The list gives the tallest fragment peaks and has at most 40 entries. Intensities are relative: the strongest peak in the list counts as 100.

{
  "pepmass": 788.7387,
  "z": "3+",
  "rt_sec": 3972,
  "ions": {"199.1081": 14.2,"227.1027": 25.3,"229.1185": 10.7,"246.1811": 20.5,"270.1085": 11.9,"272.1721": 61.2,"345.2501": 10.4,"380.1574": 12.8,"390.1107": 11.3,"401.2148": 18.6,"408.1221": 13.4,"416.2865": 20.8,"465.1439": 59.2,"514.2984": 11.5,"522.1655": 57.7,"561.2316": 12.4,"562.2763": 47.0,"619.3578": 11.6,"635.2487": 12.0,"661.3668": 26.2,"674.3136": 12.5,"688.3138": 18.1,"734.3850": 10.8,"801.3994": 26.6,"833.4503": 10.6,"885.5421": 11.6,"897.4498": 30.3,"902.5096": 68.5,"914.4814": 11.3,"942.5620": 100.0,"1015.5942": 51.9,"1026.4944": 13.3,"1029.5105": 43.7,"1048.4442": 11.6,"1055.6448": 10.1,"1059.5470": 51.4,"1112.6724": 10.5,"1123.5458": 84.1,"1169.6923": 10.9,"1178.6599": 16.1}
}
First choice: TGLSEAEIIDIVPEYDAIM[+15.9949]LR
Est. probability: 90%
Competing matches: nothing close
Mods: oxidation on M19; Theoretical neutral mass: 2363.1930 Da; Share of listed intensity explained: 33%; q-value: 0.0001; Protein match: D-3-phosphoglycerate dehydrogenase (serA, P73821); Organism: Synechocystis sp.
Ions assigned:
619.3578: y5
734.3850: y6 +D
897.4498: y7 +Y
1026.4944: y8 +E
1123.5458: y9 +P
562.2763: y9++
688.3138: b7
801.3994: b8 +I
914.4814: b9 +I
1029.5105: b10 +D
833.4503: y7-CH4SO
1059.5470: y9-CH4SO
Likely interfering peptide: AGGPDYLLQFLEPR (2+), giving y2 272.1721, y3 401.2148, y4 514.2984, b6 561.2316, y5 661.3668, b7 674.3136, y7 902.5096, y8 1015.5942, y9 1178.6599

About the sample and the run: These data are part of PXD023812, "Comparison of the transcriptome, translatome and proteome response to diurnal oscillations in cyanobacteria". Taxonomy: Synechocystis sp. PCC 6803 substr. GT-I. The digest was prepared with trypsin. Mass spectrometer: Q Exactive HF. Fragmentation method: HCD.